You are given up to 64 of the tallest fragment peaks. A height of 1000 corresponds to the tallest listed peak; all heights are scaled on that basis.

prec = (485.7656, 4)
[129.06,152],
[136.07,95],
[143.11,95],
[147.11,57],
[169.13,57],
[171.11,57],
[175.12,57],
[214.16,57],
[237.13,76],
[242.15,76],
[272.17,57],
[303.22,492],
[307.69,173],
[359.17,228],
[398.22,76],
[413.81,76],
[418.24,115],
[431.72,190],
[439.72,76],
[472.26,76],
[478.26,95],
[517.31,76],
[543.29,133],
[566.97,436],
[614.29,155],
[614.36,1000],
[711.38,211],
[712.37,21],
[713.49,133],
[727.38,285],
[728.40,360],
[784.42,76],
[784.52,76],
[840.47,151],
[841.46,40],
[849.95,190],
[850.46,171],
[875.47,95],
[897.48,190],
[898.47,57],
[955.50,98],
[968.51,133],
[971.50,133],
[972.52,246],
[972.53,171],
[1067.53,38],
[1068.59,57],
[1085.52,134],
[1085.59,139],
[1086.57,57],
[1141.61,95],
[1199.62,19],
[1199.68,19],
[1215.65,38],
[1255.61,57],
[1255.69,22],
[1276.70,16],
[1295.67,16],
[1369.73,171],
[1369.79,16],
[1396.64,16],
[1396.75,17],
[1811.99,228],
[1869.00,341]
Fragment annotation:
ion	m/z
y1	175.12
y2	303.22
y3	418.24
y4	517.31
y5	614.36
y5(2+)	307.69
y6	728.40
y7	875.47
y8	972.53
y9	1085.59
y11	1369.73
y14(2+)	849.95
y14(3+)	566.97
y15	1811.99
y16	1869.00
b2	129.06
b3	242.15
b9	968.51
b13(2+)	712.37
y6-17	711.38
y8-17	955.50
y8-17(2+)	478.26
y9-17	1068.59
y10-17	1215.65
y15-18(2+)	897.48
a3	214.16
LPFN internal	472.26
Sequence: AGITEVHFLPFNPVDKR (0.99)
Mods: none
Matched intensity: 61%
Measured neutral mass: 1939.033 Da

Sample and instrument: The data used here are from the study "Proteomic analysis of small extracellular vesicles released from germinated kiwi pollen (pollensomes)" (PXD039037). Material from Actinidia chinensis was analysed. Conditions of this sample: material: extracellular vesicles from pollen; treatment: germinated pollen; medium: germination medium (10% sucrose, boric acid, calcium nitrate). The proteins underwent trypsin digestion. The instrument used was TripleTOF 6600.